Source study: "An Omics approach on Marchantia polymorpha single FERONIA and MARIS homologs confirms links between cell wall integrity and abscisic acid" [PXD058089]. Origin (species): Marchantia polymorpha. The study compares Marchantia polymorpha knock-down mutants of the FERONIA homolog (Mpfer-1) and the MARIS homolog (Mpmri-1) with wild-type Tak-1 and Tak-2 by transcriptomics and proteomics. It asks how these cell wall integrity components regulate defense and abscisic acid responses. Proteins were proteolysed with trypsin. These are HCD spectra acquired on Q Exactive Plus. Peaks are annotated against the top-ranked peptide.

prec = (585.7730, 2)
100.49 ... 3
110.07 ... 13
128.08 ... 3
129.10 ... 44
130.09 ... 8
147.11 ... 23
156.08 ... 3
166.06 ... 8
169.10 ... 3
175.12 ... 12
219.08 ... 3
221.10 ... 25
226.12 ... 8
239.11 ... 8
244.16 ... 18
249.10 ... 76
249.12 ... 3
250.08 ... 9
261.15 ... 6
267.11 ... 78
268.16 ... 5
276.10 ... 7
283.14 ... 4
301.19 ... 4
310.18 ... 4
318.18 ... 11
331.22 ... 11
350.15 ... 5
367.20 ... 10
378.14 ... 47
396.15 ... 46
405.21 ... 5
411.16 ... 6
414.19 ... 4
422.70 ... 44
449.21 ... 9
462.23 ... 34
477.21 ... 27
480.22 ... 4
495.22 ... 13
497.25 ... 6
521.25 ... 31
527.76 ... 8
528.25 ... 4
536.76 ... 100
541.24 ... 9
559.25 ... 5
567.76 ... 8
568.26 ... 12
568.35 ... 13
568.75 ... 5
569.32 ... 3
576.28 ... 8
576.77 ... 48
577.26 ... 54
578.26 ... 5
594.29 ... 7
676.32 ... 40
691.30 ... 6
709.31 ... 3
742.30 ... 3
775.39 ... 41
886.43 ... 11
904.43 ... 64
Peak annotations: y1+ at 147.11, y2+ at 261.15, y3+ at 318.18, y4+ at 405.21, y5+ at 462.23, y6+ at 577.26, y7+ at 676.32, y8+ at 775.39, y9+ at 904.43, y10++ at 521.25, b2+ at 267.11, b3+ at 396.15, b4+ at 495.22, b5+ at 594.29, b6+ at 709.31, y1-H2O+ at 129.10, y1-NH3+ at 130.09, y6-H2O+ at 559.25, y9-H2O+ at 886.43, b2-H2O+ at 249.10, b3-H2O+ at 378.14, b4-H2O+ at 477.21, b6-H2O+ at 691.30, a2+ at 239.11, precursor-H2O++ at 576.77, Imm-H at 110.07
Shortlist:
1) EHEVVDGSGNK (confidence 99%)
Theoretical neutral mass: 1169.5313 Da
Share of listed intensity explained: 65%
Backbone bonds with an ion: 10 of 10
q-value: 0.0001
Protein: Clu domain-containing protein (Mp_6g08800, A0AAF6BQ08)
Precursor neutral mass: 1169.531 Da